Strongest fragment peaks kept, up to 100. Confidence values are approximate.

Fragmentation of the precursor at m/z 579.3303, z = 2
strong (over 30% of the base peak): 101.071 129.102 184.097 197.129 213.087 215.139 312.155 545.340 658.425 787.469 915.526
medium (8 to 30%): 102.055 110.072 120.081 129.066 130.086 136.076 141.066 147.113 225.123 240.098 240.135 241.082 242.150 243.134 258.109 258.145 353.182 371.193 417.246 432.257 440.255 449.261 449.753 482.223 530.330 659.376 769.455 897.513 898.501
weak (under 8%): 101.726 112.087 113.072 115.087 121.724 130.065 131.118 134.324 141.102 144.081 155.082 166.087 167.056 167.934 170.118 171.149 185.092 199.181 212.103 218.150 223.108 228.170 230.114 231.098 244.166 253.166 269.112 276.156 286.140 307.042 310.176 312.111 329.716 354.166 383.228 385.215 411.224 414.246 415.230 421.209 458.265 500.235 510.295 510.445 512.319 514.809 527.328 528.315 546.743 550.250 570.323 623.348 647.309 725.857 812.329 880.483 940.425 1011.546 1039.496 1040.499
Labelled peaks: y1 (147.113), y2 (276.156), y3 (432.257), y4 (545.340), y5 (658.425), y5++ (329.716), y6 (787.469), y7 (915.526), y7++ (458.265), y8++ (514.809), b2 (243.134), b3 (371.193), b4 (500.235), b8 (1011.546), y1-H2O (129.102), y1-NH3 (130.086), y2-H2O (258.145), y3-H2O (414.246), y3-NH3 (415.230), y4-H2O (527.328), y4-NH3 (528.315), y6-H2O (769.455), y7-H2O (897.513), y7-NH3 (898.501), y7-H2O++ (449.261), y7-NH3++ (449.753), b2-H2O (225.123), b3-H2O (353.182), b3-NH3 (354.166), b4-H2O (482.223), a1 (102.055), a2 (215.139), p-H2O++ (570.323), QE-CO internal (230.114), QE-H2O internal (240.098), LQ internal (242.150), QE internal (258.109), ELLR internal (512.319), Q immonium (101.071), R-NH3 immonium (112.087)
Proposed peptides:
1) ELQELLREK	0.99
Mods: none
Molecular formula: C50H88N14O17
Calculated mass: 1156.6452 Da
Error: +0.7 ppm
Share of listed intensity explained: 63%
Bonds covered: 8 of 8
From protein: Golgb1 protein (Golgb1, B2RWW2)
Measured neutral mass: 1156.646 Da

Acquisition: Source species: Mus musculus. The enzyme used for digestion was trypsin. Frag. method: HCD.